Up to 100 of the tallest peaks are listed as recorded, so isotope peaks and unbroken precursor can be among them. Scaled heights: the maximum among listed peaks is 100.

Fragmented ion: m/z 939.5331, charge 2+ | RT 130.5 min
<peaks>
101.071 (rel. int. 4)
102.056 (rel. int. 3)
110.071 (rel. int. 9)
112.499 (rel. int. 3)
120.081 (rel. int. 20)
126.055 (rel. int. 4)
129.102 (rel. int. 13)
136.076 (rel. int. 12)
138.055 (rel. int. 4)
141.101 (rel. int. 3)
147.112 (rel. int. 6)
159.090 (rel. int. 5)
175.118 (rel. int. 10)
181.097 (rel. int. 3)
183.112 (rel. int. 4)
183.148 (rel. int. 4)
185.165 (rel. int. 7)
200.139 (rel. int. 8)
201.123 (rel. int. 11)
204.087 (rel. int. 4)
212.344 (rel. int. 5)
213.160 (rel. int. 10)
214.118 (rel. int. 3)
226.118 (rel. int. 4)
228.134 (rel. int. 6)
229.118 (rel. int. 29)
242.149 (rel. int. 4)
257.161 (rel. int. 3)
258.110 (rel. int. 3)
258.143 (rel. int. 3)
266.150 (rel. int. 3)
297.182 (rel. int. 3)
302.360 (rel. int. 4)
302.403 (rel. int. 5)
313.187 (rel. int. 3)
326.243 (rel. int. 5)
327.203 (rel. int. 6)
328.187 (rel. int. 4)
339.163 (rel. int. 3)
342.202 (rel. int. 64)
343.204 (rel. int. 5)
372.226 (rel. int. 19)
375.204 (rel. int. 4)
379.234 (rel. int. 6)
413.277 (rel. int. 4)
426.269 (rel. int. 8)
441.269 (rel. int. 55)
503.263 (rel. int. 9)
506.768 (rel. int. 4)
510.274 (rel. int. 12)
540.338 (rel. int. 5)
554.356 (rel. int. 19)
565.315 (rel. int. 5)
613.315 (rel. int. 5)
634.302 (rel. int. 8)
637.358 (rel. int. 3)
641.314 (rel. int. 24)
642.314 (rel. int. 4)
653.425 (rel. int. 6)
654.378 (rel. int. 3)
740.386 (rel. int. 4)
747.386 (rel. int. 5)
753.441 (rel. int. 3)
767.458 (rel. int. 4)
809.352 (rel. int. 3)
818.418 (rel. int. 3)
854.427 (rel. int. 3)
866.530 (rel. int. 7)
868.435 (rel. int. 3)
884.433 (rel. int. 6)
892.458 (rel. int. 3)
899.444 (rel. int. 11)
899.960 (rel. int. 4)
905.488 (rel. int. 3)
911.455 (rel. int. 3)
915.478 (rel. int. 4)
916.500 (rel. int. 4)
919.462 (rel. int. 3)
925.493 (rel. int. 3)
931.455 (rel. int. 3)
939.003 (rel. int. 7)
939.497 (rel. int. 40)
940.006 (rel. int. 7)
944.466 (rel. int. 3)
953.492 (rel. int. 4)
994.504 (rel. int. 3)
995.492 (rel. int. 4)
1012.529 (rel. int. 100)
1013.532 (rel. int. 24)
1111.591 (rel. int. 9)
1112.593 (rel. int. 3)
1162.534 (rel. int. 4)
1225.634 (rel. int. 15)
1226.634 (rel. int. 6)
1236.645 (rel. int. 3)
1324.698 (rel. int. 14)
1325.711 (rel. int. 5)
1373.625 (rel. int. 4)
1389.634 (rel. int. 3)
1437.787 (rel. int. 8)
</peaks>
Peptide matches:
1) DIIVIVNVPPAIMMPQK (0.99)
Mods: none
Monoisotopic mass: 1877.0518 Da
Precursor mass error: -0.1 ppm
Explained intensity: 66%
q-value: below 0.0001
Protein: Neural cell adhesion molecule 2 (Ncam2, O35136)
Organism: Mus musculus
Precursor neutral mass: 1877.052 Da
Labelled peaks: 1012.53 [y9+]; 342.20 [b3+]; 441.27 [b4+]; 229.12 [b2+]; 641.31 [internal PPAIMM]; 1013.53 [y9+ isotope]; 554.36 [b5+]; 372.23 [y3+]; 1225.63 [y11+]; 1324.70 [y12+]; 129.10 [y1-H2O+]; 510.27 [internal PPAIM]; 201.12 [a2+]; 213.16 [internal IV]; 503.26 [y4+]; 1111.59 [y10+]; 426.27 [internal VIVN]; 1437.79 [y13+]; 634.30 [y5+]; 866.53 [b8+]; 185.17 [internal IV-CO]; 147.11 [y1+]; 1226.63 [y11+ isotope]; 327.20 [internal IVN]; 379.23 [internal PPAI]; 653.43 [b6+]; 1325.71 [y12+ isotope]; 747.39 [y6+]; 343.20 [b3+ isotope]; 326.24 [internal IIV]; 613.32 [y11++]; 226.12 [internal PQ]; 413.28 [a4+]; 915.48 [y8+]; 101.07 [immonium Q]; 506.77 [y9++]; 642.31 [internal PPAIMM isotope]; 767.46 [b7+]; 995.49 [y9-NH3+]; 214.12 [internal VN]; 1112.59 [y10+ isotope]; 257.16 [y2-H2O+]; 313.19 [internal VNV]; 266.15 [internal PPA]; 818.42 [y7+]; 258.14 [y2-NH3+]

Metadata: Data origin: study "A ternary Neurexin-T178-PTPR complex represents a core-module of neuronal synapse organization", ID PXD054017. The study covers Mus musculus and Rattus norvegicus. Experimental condition: material: brain membrane fraction; treatment: none (input membranes); method: Q Exactive HF-X, HCD top25. The sample was digested using trypsin. Fragmented by HCD.